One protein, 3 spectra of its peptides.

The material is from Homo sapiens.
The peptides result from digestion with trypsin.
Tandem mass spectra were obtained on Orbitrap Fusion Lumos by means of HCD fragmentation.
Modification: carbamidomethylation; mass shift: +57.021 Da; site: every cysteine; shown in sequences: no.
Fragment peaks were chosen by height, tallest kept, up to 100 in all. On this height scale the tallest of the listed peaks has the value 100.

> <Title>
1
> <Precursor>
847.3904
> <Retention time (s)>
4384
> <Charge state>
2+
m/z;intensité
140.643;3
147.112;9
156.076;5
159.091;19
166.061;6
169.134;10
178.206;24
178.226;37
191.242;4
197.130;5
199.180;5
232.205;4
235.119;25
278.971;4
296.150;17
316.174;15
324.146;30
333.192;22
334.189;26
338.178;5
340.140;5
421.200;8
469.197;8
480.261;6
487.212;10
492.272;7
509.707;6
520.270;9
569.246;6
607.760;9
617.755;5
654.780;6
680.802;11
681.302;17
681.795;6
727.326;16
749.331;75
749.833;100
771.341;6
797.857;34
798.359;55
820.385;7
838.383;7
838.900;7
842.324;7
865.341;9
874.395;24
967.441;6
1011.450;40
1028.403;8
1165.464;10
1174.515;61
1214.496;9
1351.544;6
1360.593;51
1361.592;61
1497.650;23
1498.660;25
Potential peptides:
* VPHWYHFSCFWK (near certain)
Peak annotations:
y1+: 147.112
imm. W: 159.091
a2+: 169.134
b2+: 197.130
internal-PH: 235.119
internal-HW-CO: 296.150
b3-H2O+: 316.174
internal-HW: 324.146
y2+: 333.192
b3+: 334.189
internal-PHW: 421.200
y3+: 480.261
internal-HWY: 487.212
a4+: 492.272
b4+: 520.270
b9++: 607.760
y9++: 680.802
b10++: 681.302
y5+: 727.326
y10++: 749.331
y10++ isotope: 749.833
y11++: 797.857
y11++ isotope: 798.359
b6+: 820.385
prec-H2O++: 838.383
y6+: 874.395
y7+: 1011.450
y8+: 1174.515
y9+: 1360.593
b10+: 1361.592
y10+: 1497.650
y10+ isotope: 1498.660

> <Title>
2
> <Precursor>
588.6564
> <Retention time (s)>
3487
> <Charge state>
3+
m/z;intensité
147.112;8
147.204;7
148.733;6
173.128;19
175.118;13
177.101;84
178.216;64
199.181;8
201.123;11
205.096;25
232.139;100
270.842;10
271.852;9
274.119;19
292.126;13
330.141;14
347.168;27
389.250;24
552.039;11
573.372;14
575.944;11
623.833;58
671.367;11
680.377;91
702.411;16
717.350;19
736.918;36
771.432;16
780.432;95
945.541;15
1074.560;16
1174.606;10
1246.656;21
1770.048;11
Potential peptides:
* GFSLLATEDKEALK[+114.0429]K (near certain)
Peak annotations:
y1+: 147.112
internal-SL-CO: 173.128
a2+: 177.101
internal-SL: 201.123
b2+: 205.096
b3-H2O+: 274.119
b3+: 292.126
y2+: 389.250
y4+: 573.372
y10++: 623.833
y11-H2O++: 671.367
y11++: 680.377
y5+: 702.411
y12++: 736.918
y13-H2O++: 771.432
y13++: 780.432
y7+: 945.541
y8+: 1074.560
y10+: 1246.656

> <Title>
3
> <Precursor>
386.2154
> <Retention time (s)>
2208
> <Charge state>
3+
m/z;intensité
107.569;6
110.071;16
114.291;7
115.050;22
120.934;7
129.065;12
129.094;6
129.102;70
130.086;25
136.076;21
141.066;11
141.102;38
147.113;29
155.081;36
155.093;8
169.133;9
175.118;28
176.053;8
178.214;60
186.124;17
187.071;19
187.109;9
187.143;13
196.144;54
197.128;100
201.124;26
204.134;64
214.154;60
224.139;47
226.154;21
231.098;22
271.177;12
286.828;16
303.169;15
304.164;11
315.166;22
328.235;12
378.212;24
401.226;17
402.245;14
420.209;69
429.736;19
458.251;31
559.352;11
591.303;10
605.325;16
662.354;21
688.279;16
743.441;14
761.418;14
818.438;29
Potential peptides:
* QLPGVK[+114.0429]SEGK (near certain)
Peak annotations:
y1-H2O+: 129.102
y1-NH3+: 130.086
y1+: 147.113
y2-H2O+: 186.124
y2-NH3+: 187.109
y2+: 204.134
a2+: 214.154
b2-H2O+: 224.139
y3-H2O+: 315.166
b4-H2O+: 378.212
y4+: 420.209
y8++: 458.251
y5+: 662.354
y6+: 761.418
y7+: 818.438

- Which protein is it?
  Poly [ADP-ribose] polymerase 1 (PARP1, P09874).

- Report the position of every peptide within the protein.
  VPHWYHFSCFWK (48-59), GFSLLATEDKEALKK (183-197), QLPGVKSEGK (198-207).

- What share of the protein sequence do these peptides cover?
  Covered residues: 37/1014 (4%).